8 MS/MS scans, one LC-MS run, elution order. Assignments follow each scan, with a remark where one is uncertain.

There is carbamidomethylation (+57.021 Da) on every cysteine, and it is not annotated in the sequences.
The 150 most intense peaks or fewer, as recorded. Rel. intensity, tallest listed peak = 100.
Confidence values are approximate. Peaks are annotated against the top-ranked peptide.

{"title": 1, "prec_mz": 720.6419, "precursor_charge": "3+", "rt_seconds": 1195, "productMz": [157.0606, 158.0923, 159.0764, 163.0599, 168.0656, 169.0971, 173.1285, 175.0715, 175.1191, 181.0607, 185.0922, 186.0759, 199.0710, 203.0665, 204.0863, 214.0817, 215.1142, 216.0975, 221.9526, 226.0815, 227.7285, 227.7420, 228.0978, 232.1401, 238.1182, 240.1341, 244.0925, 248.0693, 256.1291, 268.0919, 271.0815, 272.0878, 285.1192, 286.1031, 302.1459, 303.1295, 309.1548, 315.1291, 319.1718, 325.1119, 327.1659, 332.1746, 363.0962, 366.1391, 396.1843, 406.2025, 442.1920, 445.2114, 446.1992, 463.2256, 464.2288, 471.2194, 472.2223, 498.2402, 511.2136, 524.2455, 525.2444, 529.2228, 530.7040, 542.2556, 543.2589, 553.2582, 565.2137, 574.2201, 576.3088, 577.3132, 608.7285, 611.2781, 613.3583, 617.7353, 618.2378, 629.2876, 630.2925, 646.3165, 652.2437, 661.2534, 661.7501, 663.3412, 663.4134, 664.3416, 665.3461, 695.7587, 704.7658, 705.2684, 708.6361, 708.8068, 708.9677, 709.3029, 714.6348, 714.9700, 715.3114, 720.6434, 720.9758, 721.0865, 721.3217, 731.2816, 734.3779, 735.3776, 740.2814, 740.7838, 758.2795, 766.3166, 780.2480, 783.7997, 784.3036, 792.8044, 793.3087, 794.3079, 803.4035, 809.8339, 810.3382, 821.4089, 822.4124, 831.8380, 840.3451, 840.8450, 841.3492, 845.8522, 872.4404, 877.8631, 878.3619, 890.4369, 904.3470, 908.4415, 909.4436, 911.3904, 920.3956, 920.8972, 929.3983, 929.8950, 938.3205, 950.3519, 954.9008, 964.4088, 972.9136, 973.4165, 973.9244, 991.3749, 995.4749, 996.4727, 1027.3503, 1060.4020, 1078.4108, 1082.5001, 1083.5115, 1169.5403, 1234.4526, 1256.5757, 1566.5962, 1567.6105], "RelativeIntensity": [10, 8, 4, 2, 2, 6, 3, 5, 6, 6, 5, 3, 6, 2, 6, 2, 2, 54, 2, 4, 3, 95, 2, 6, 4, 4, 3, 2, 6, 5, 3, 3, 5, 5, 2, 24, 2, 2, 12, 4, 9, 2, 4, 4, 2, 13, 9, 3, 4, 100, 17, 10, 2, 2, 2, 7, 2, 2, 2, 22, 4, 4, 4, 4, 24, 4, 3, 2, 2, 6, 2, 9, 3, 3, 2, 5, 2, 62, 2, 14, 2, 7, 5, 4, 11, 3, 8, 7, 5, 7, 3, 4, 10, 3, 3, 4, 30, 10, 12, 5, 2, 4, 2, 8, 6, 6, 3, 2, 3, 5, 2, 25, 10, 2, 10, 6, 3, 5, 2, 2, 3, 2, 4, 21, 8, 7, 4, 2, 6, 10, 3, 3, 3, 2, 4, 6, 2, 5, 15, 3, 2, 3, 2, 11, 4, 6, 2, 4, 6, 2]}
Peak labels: 175.1191 = y1 | 232.1401 = y2 | 319.1718 = y3 | 406.2025 = y4 | 463.2256 = y5 | 576.3088 = y6 | 663.3412 = y7 | 332.1746 = y7^2 | 734.3779 = y8 | 821.4089 = y9 | 908.4415 = y10 | 995.4749 = y11 | 498.2402 = y11^2 | 1082.5001 = y12 | 1169.5403 = y13 | 1256.5757 = y14 | 708.8068 = y15^2 | 766.3166 = y16^2 | 809.8339 = y17^2 | 929.3983 = y20^2 | 972.9136 = y21^2 | 216.0975 = b2 | 303.1295 = b3 | 471.2194 = b5 | 542.2556 = b6 | 629.2876 = b7 | 904.3470 = b9 | 991.3749 = b10 | 1078.4108 = b11 | 158.0923 = y1-NH3 | 215.1142 = y2-NH3 | 302.1459 = y3-NH3 | 445.2114 = y5-H2O | 446.1992 = y5-NH3 | 646.3165 = y7-NH3 | 803.4035 = y9-H2O | 890.4369 = y10-H2O | 920.3956 = y20-H2O^2 | 199.0710 = b2-NH3 | 285.1192 = b3-H2O | 286.1031 = b3-NH3 | 524.2455 = b6-H2O | 611.2781 = b7-H2O | 1060.4020 = b11-H2O | 1234.4526 = b13-H2O | 1566.5962 = b17-H2O | 714.6348 = prec-H2O^3 | 720.6434 = prec^3 | 157.0606 = internal-SS-H2O | 159.0764 = internal-AS | 169.0971 = internal-PA | 175.0715 = internal-SS | 185.0922 = internal-SP | 203.0665 = internal-SD | 238.1182 = internal-SPA-H2O | 240.1341 = internal-PAA | 248.0693 = internal-CS | 256.1291 = internal-SPA | 327.1659 = internal-SPAA | 363.0962 = internal-SDC | 442.1920 = internal-PAASD | 464.2288 = y5 13C | 472.2223 = b5 13C | 525.2444 = b6-H2O 13C | 543.2589 = b6 13C | 577.3132 = y6 13C | 630.2925 = b7 13C | 664.3416 = y7 13C | 665.3461 = y7 13C2 | 714.9700 = prec-H2O^3 13C | 720.9758 = prec^3 13C | 735.3776 = y8 13C | 810.3382 = y17^2 13C | 822.4124 = y9 13C | 909.4436 = y10 13C | 920.8972 = y20-H2O^2 13C | 929.8950 = y20^2 13C | 973.4165 = y21^2 13C | 973.9244 = y21^2 13C2 | 996.4727 = y11 13C | 1083.5115 = y12 13C | 1567.6105 = b17-H2O 13C
Best candidate: SQSPAASDCSSSSSSASLGSSGR
Match confidence: 99%
Precursor neutral mass: 2158.904 Da
Order not fixed by the main ion series: S1-Q2, P4-A5

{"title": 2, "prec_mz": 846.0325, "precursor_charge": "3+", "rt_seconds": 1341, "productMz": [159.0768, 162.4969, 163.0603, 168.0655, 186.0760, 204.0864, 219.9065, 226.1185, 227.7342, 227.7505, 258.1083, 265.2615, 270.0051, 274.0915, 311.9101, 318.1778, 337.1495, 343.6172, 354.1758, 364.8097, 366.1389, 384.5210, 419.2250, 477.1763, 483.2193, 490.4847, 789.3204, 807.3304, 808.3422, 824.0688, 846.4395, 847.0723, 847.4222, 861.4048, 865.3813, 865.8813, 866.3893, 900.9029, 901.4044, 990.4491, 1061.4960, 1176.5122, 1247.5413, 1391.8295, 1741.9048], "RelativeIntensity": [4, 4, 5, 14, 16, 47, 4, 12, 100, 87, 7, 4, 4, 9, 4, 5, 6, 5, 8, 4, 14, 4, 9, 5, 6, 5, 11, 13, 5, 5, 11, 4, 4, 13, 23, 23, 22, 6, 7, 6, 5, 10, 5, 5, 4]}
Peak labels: 318.1778 = y3 | 419.2250 = y4 | 861.4048 = y8 | 990.4491 = y9 | 1176.5122 = y11 | 1247.5413 = y12 | 865.3813 = y16^2 | 900.9029 = y17^2 | 477.1763 = b4 | 807.3304 = b8 | 789.3204 = b8-H2O | 258.1083 = internal-ADA | 354.1758 = internal-PQQ | 483.2193 = internal-PQQE | 865.8813 = y16^2 13C | 866.3893 = y16^2 13C2 | 901.4044 = y17^2 13C
Best candidate: SCTQSATAPQQEADAEANQETGNK
Match confidence: 90%
Precursor neutral mass: 2535.076 Da
Order not fixed by the main ion series: S1-Q4, S5-T7, P9-E12, D14-A15, A17-E20, G22-K24

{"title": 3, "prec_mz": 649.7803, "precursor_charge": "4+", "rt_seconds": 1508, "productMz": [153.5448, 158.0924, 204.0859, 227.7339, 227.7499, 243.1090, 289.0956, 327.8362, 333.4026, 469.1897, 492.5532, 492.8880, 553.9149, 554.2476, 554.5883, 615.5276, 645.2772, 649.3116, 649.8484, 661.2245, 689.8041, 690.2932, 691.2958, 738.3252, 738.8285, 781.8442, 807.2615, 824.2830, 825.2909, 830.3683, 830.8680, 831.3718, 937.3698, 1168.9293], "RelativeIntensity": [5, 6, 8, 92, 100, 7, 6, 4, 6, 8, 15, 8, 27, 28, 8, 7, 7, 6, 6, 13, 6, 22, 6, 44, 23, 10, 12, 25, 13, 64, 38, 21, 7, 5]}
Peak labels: 690.2932 = y7 | 689.8041 = y13^2 | 738.3252 = y14^2 | 492.5532 = y14^3 | 781.8442 = y15^2 | 830.3683 = y16^2 | 553.9149 = y16^3 | 289.0956 = b2 | 661.2245 = b5 | 824.2830 = b6 | 937.3698 = b7 | 158.0924 = y1-NH3 | 807.2615 = b6-NH3 | 645.2772 = prec-H2O^4 | 492.8880 = y14^3 13C | 554.2476 = y16^3 13C | 691.2958 = y7 13C | 738.8285 = y14^2 13C | 825.2909 = b6 13C | 830.8680 = y16^2 13C | 831.3718 = y16^2 13C2
Best candidate: CQEENYLPSPCQSGQKPCGSGGR
Match confidence: 90%
Precursor neutral mass: 2595.092 Da
Order not fixed by the main ion series: C1-Q2, E3-N5, C11-K16, P17-R23

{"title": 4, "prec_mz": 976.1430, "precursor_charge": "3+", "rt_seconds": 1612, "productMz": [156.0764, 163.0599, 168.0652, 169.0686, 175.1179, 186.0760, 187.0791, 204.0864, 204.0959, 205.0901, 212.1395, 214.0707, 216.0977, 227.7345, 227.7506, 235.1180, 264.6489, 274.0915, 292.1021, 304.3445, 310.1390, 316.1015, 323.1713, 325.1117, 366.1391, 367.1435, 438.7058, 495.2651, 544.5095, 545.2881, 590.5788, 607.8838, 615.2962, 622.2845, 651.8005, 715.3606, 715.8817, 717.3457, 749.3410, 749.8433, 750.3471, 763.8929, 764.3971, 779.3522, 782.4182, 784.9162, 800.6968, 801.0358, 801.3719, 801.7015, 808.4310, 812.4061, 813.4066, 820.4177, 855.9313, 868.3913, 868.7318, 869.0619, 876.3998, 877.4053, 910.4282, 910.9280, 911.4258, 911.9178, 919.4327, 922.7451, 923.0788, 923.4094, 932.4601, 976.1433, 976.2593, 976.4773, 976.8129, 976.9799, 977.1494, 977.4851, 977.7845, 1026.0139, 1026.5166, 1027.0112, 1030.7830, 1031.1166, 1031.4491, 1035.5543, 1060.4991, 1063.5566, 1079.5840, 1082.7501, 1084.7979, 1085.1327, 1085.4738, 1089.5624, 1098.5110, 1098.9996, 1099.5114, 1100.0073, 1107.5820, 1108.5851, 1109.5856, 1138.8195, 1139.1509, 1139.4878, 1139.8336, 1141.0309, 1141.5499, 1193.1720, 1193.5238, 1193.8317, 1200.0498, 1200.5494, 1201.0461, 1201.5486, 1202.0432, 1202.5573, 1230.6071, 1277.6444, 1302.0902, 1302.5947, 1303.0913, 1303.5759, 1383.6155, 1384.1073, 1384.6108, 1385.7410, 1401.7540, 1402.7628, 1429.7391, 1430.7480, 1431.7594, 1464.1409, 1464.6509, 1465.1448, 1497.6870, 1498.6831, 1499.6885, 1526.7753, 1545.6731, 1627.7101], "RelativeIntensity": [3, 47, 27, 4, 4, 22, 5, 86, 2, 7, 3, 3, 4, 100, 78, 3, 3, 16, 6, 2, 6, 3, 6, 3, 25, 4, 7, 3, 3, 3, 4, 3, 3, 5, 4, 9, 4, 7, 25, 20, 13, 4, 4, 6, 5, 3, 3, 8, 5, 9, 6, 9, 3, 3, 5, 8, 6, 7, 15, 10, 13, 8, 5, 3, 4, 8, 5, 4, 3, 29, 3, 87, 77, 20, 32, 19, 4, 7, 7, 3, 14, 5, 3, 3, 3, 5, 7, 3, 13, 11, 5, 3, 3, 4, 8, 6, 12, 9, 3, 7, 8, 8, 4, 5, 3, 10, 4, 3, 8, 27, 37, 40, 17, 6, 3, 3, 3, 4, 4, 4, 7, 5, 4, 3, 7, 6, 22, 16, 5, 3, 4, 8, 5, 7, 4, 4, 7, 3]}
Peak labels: 156.0764 = y1 | 779.3522 = y7 | 876.3998 = y8 | 438.7058 = y8^2 | 1303.5759 = y12 | 1497.6870 = y14 | 749.3410 = y14^2 | 910.4282 = y17^2 | 808.4310 = b8 | 1107.5820 = b11 | 1429.7391 = b14 | 1526.7753 = b15 | 763.8929 = b15^2 | 1026.0139 = b20^2 | 812.4061 = y8-CH4SO | 1383.6155 = y13-NH3 | 717.3457 = y14-CH4SO^2 | 495.2651 = b10-NH3^2 | 1089.5624 = b11-H2O | 545.2881 = b11-H2O^2 | 1079.5840 = a11 | 1401.7540 = a14 | 976.1433 = prec^3 | 749.8433 = y14^2 13C | 750.3471 = y14^2 13C2 | 764.3971 = b15^2 13C | 813.4066 = y8-CH4SO 13C | 877.4053 = y8 13C | 910.9280 = y17^2 13C | 911.4258 = y17^2 13C2 | 976.4773 = prec^3 13C | 976.8129 = prec^3 13C2 | 977.1494 = prec^3 13C3 | 1026.5166 = b20^2 13C | 1027.0112 = b20^2 13C2 | 1108.5851 = b11 13C | 1109.5856 = b11 13C2 | 1384.6108 = y13-NH3 13C | 1402.7628 = a14 13C | 1430.7480 = b14 13C | 1431.7594 = b14 13C2 | 1498.6831 = y14 13C | 1499.6885 = y14 13C2
Best candidate: RPTTPGPTPTTPPQPPDPSQPPPGPM[+15.9949]QH
Match confidence: 90%
Precursor neutral mass: 2925.407 Da
Order not fixed by the main ion series: R1-T8, P9-T11, P12-Q14, D17-Q20, P22-Q27

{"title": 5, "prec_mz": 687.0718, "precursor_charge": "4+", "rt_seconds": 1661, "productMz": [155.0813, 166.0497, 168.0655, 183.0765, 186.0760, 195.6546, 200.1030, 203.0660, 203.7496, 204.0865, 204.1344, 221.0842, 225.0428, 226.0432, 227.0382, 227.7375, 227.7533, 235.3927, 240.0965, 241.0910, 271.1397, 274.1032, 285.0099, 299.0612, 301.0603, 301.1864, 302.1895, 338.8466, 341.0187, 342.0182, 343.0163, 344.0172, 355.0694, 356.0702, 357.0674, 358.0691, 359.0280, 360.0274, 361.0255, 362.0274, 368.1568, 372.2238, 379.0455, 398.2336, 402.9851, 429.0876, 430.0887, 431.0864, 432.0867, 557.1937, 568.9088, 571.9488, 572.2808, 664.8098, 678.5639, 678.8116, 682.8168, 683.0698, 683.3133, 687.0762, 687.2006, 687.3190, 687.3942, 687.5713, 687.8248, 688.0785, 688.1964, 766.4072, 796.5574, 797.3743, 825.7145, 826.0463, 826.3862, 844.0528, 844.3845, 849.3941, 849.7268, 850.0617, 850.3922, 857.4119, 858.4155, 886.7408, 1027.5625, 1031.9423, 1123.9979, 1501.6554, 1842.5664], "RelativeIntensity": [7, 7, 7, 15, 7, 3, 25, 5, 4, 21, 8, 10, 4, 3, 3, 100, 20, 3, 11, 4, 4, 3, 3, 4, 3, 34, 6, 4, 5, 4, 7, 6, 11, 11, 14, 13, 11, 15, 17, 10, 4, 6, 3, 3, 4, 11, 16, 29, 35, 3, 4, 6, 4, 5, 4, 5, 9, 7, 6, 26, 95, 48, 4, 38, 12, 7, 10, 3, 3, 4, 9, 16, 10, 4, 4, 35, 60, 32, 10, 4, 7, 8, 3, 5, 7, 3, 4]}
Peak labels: 204.1344 = y2 | 301.1864 = y3 | 372.2238 = y4 | 825.7145 = y25^3 | 849.3941 = y26^3 | 200.1030 = b2 | 271.1397 = b3 | 183.0765 = b2-NH3 | 682.8168 = prec-NH3^4 | 302.1895 = y3 13C | 683.0698 = prec-NH3^4 13C | 826.0463 = y25^3 13C | 826.3862 = y25^3 13C2 | 849.7268 = y26^3 13C | 850.0617 = y26^3 13C2 | 850.3922 = y26^3 13C3
Best candidate: AQASGSSHCGPNLSHPDDSGLNALAPGK
Match confidence: 60%
Other contenders: something unlisted (40%)
Precursor neutral mass: 2744.258 Da

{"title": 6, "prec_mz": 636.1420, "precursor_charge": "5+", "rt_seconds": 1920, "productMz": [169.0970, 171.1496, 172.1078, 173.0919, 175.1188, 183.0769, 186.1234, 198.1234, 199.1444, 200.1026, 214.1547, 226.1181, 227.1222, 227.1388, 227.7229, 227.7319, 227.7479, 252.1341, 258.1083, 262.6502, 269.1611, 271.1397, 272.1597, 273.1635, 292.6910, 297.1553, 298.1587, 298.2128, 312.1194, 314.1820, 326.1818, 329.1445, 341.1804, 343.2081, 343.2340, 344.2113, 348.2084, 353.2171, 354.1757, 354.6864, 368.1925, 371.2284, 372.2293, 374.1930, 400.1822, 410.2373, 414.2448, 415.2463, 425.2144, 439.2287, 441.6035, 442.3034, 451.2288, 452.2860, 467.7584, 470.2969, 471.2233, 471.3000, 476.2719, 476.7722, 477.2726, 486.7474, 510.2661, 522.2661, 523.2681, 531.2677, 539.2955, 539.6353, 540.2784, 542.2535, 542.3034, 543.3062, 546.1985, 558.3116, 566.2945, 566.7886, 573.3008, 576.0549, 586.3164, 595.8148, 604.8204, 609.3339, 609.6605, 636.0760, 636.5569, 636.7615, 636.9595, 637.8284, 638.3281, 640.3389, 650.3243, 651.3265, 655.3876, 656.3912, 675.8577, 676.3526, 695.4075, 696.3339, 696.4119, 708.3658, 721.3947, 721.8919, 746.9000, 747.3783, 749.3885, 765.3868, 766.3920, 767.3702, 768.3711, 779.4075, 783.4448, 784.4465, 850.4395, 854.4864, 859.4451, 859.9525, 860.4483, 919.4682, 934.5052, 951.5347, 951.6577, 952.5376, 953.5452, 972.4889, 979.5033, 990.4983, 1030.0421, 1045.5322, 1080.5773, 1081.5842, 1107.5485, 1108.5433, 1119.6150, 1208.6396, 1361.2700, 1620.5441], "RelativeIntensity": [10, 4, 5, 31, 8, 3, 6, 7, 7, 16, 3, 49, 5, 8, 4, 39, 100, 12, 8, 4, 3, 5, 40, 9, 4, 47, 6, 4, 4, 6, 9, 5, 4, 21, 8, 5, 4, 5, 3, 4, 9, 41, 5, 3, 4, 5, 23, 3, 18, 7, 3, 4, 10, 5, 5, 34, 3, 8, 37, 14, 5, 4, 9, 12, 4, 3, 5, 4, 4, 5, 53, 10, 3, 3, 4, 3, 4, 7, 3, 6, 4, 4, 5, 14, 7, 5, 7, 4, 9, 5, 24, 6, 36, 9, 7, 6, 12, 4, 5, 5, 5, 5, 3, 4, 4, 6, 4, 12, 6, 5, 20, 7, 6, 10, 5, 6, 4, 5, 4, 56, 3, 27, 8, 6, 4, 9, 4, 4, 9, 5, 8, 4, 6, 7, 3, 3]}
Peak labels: 175.1188 = y1 | 343.2081 = y3 | 172.1078 = y3^2 | 414.2448 = y4 | 542.3034 = y5 | 655.3876 = y6 | 783.4448 = y7 | 854.4864 = y8 | 951.5347 = y9 | 476.2719 = y9^2 | 1080.5773 = y10 | 1208.6396 = y11 | 604.8204 = y11^2 | 640.3389 = y12^2 | 675.8577 = y13^2 | 746.9000 = y15^2 | 859.4451 = y17^2 | 173.0919 = b2 | 272.1597 = b3 | 371.2284 = b4 | 470.2969 = b5 | 695.4075 = b7 | 1119.6150 = b11 | 326.1818 = y3-NH3 | 934.5052 = y9-NH3 | 467.7584 = y9-NH3^2 | 595.8148 = y11-H2O^2 | 850.4395 = y17-H2O^2 | 353.2171 = b4-H2O | 452.2860 = b5-H2O | 343.2340 = a4 | 442.3034 = a5 | 169.0970 = internal-PA | 171.1496 = internal-VV-CO | 198.1234 = internal-PQ-CO | 199.1444 = internal-VV | 200.1026 = internal-QA | 226.1181 = internal-PQ | 258.1083 = internal-QE | 271.1397 = internal-QAA | 297.1553 = internal-PQA | 298.2128 = internal-VVV | 329.1445 = internal-AQE | 341.1804 = internal-PATA | 354.1757 = internal-QPQ | 368.1925 = internal-AQPA | 400.1822 = internal-AAQE | 410.2373 = internal-PAQI | 425.2144 = internal-QPQA | 439.2287 = internal-PQAAA | 451.2288 = internal-PQPQ | 510.2661 = internal-PQAAAA | 522.2661 = internal-PQPQA | 566.2945 = internal-PATAPQ | 609.3339 = internal-PAQIQA | 650.3243 = internal-PQPQAQ | 227.1222 = internal-PQ 13C | 273.1635 = b3 13C | 298.1587 = internal-PQA 13C | 344.2113 = y3 13C | 372.2293 = b4 13C | 415.2463 = y4 13C | 471.3000 = b5 13C | 476.7722 = y9^2 13C | 477.2726 = y9^2 13C2 | 523.2681 = internal-PQPQA 13C | 543.3062 = y5 13C | 651.3265 = internal-PQPQAQ 13C | 656.3912 = y6 13C | 696.4119 = b7 13C | 784.4465 = y7 13C | 859.9525 = y17^2 13C | 860.4483 = y17^2 13C2 | 952.5376 = y9 13C | 953.5452 = y9 13C2 | 1081.5842 = y10 13C
Best candidate: TAVVVPQPQAQPATAPQAAAAQEPAQIQAPAR
Match confidence: 99%
Precursor neutral mass: 3175.674 Da
Order not fixed by the main ion series: T1-A2, P6-Q7, P8-Q11, P12-A15, P16-Q17, P30-A31

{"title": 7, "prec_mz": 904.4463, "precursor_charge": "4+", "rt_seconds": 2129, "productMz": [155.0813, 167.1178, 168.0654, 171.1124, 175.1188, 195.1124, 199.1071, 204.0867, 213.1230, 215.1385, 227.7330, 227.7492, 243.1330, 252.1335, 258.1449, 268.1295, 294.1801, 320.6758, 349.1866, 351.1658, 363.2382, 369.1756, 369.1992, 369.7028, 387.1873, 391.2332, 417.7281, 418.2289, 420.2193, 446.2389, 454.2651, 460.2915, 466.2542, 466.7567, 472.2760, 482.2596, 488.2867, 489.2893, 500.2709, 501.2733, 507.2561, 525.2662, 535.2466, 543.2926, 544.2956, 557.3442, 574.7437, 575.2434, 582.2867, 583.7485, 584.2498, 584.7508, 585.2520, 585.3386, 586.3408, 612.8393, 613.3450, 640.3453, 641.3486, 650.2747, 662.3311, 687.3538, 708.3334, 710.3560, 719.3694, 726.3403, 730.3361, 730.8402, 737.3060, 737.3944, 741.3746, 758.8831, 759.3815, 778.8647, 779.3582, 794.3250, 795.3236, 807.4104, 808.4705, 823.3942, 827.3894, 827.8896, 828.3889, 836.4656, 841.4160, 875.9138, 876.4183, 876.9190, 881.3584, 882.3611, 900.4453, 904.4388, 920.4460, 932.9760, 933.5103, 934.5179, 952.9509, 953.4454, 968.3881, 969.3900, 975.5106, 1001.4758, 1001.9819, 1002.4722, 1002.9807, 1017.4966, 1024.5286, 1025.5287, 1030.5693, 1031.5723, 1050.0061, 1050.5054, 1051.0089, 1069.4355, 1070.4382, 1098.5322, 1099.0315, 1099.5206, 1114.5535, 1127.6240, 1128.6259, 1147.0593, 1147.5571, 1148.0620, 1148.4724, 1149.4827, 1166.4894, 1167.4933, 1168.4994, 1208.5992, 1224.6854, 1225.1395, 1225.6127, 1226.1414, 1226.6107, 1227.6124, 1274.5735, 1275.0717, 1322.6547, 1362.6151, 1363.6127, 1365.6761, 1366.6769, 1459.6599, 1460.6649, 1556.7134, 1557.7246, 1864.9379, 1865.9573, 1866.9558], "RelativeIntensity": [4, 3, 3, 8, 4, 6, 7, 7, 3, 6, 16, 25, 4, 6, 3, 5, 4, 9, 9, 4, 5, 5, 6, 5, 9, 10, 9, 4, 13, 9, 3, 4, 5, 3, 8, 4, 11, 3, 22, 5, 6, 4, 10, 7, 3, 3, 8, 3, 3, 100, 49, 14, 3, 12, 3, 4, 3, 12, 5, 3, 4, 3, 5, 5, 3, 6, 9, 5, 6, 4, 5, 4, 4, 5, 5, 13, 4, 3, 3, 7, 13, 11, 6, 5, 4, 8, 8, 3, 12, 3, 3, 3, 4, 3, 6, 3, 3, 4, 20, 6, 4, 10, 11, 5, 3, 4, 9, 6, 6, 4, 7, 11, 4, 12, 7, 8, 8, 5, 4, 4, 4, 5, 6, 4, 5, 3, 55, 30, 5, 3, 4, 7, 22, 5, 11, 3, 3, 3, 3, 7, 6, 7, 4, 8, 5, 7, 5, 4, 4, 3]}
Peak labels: 175.1188 = y1 | 420.2193 = y4 | 535.2466 = y5 | 268.1295 = y5^2 | 650.2747 = y6 | 737.3060 = y7 | 794.3250 = y8 | 881.3584 = y9 | 968.3881 = y10 | 1069.4355 = y11 | 1166.4894 = y12 | 583.7485 = y12^2 | 1362.6151 = y14 | 1459.6599 = y15 | 730.3361 = y15^2 | 1556.7134 = y16 | 778.8647 = y16^2 | 827.3894 = y17^2 | 875.9138 = y18^2 | 952.9509 = y20^2 | 1001.4758 = y21^2 | 1050.0061 = y22^2 | 1098.5322 = y23^2 | 1147.0593 = y24^2 | 243.1330 = b2 | 387.1873 = b4 | 500.2709 = b5 | 741.3746 = b8 | 1024.5286 = b11 | 1225.6127 = b14 | 1322.6547 = b15 | 1864.9379 = b21 | 1148.4724 = y12-H2O | 574.7437 = y12-H2O^2 | 369.1756 = b4-H2O | 482.2596 = b5-H2O | 215.1385 = a2 | 472.2760 = a5 | 904.4388 = prec^4 | 155.0813 = internal-GP | 167.1178 = internal-PP-CO | 171.1124 = internal-GL | 195.1124 = internal-PP | 199.1071 = internal-PT | 252.1335 = internal-GPP | 258.1449 = internal-LSG | 294.1801 = internal-PPV | 349.1866 = internal-GPPP | 391.2332 = internal-PPPV | 446.2389 = internal-PPPPG | 488.2867 = internal-PPPPV | 525.2662 = internal-PSGPSV | 543.2926 = internal-PPPPPG | 585.3386 = internal-PPPPPV | 489.2893 = internal-PPPPV 13C | 501.2733 = b5 13C | 544.2956 = internal-PPPPPG 13C | 575.2434 = y12-H2O^2 13C | 584.2498 = y12^2 13C | 584.7508 = y12^2 13C2 | 585.2520 = y12^2 13C3 | 586.3408 = internal-PPPPPV 13C | 730.8402 = y15^2 13C | 795.3236 = y8 13C | 827.8896 = y17^2 13C | 828.3889 = y17^2 13C2 | 876.4183 = y18^2 13C | 876.9190 = y18^2 13C2 | 882.3611 = y9 13C | 953.4454 = y20^2 13C | 969.3900 = y10 13C | 1001.9819 = y21^2 13C | 1025.5287 = b11 13C | 1050.5054 = y22^2 13C | 1051.0089 = y22^2 13C2 | 1070.4382 = y11 13C | 1099.0315 = y23^2 13C | 1147.5571 = y24^2 13C | 1148.0620 = y24^2 13C2 | 1149.4827 = y12-H2O 13C | 1167.4933 = y12 13C | 1168.4994 = y12 13C2 | 1226.6107 = b14 13C | 1227.6124 = b14 13C2 | 1363.6127 = y14 13C | 1460.6649 = y15 13C | 1557.7246 = y16 13C
Best candidate: ELSGLPSGPSVGSGPPPPPPGPPPPPVPTSSGSDDSASR
Match confidence: 99%
Precursor neutral mass: 3613.756 Da
Order not fixed by the main ion series: E1-L2, S3-G4, P6-G8, P9-V11, G12-G14, P20-G21, P26-V27, S36-S38

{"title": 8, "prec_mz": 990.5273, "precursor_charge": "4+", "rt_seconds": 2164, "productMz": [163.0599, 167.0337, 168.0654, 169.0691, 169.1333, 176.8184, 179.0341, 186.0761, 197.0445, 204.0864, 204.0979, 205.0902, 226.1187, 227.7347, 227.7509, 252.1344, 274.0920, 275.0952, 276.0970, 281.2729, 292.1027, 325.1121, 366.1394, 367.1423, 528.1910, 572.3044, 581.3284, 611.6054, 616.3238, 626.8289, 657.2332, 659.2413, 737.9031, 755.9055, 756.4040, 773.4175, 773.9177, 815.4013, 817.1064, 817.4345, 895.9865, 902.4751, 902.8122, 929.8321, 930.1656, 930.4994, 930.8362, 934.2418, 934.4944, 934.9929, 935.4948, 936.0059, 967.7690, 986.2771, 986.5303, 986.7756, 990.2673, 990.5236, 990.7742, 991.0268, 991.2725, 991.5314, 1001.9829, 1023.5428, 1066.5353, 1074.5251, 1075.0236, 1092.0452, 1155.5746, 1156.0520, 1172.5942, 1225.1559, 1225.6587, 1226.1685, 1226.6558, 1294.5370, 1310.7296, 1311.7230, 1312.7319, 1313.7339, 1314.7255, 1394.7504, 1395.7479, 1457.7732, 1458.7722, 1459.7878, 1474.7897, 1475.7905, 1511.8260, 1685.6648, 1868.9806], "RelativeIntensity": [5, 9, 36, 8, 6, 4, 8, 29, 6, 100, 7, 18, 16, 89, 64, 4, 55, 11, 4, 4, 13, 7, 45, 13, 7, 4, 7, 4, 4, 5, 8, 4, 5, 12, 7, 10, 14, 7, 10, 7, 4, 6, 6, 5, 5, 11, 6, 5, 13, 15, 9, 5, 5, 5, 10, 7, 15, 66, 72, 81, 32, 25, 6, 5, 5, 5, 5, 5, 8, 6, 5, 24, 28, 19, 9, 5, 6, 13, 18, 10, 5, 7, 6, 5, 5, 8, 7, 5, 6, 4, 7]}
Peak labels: 572.3044 = y5 | 1023.5428 = y10 | 1474.7897 = y14 | 737.9031 = y14^2 | 773.4175 = y15^2 | 1868.9806 = y18 | 1225.1559 = y24^2 | 817.1064 = y24^3 | 929.8321 = y27^3 | 226.1187 = b2 | 1172.5942 = b12 | 755.9055 = b15^2 | 1457.7732 = y14-NH3 | 616.3238 = b6-H2O | 815.4013 = b8-NH3 | 1155.5746 = b12-NH3 | 626.8289 = b13-NH3^2 | 1459.7878 = b29-H2O^2 | 986.2771 = prec-NH3^4 | 990.5236 = prec^4 | 756.4040 = b15^2 13C | 773.9177 = y15^2 13C | 817.4345 = y24^3 13C | 930.1656 = y27^3 13C | 930.4994 = y27^3 13C2 | 930.8362 = y27^3 13C3 | 986.5303 = prec-NH3^4 13C | 986.7756 = prec-NH3^4 13C2 | 990.7742 = prec^4 13C | 991.0268 = prec^4 13C2 | 991.2725 = prec^4 13C3 | 1225.6587 = y24^2 13C | 1226.1685 = y24^2 13C2 | 1458.7722 = y14-NH3 13C | 1475.7905 = y14 13C
Best candidate: QPTLHGPTPATAPQLPVAEALPEPAPPKEPSGPLPEQAK
Match confidence: 60%
Other contenders: something unlisted (40%)
Precursor neutral mass: 3958.080 Da

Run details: The protease here was trypsin. Fragmentation was done with HCD.